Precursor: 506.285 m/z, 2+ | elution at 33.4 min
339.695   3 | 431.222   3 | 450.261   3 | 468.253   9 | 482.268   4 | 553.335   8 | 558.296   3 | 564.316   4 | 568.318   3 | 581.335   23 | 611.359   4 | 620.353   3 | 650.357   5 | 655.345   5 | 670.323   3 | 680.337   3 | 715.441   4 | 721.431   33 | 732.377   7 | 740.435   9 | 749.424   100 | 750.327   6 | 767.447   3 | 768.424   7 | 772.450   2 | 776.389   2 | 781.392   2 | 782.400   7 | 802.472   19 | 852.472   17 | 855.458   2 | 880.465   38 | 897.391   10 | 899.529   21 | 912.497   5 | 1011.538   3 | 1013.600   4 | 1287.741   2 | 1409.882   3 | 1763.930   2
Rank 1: VPRDIPAML
Confidence: very strong
Alternative assignments: n/a
PTMs: none | Elemental formula: C45H78N12O12S | Monoisotopic mass: 1010.5583 Da | Backbone bonds with an ion: 6 of 8 | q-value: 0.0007 | Source protein: Protein YIPF3 (YIPF3, Q9GZM5) | Organism: Homo sapiens | Neutral mass: 1010.555 Da
Ions assigned: y8+ 912.497, b4+ 468.253, b5+ 581.335, b6++ 339.695, b7+ 749.424, b8+ 880.465, b5-NH3+ 564.316, a5+ 553.335, a7+ 721.431, a8+ 852.472, int PRDI 482.268, int PRDIPA 650.357

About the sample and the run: The sample is from Homo sapiens. Sample details: material: pleural effusion cells; clinical group: epithelioid malignant pleural mesothelioma; extract: HLA class I peptides (W6/32 immunoprecipitation). The peptides were measured without protease digestion. Instrument of acquisition: Bruker Daltonics timsTOF series.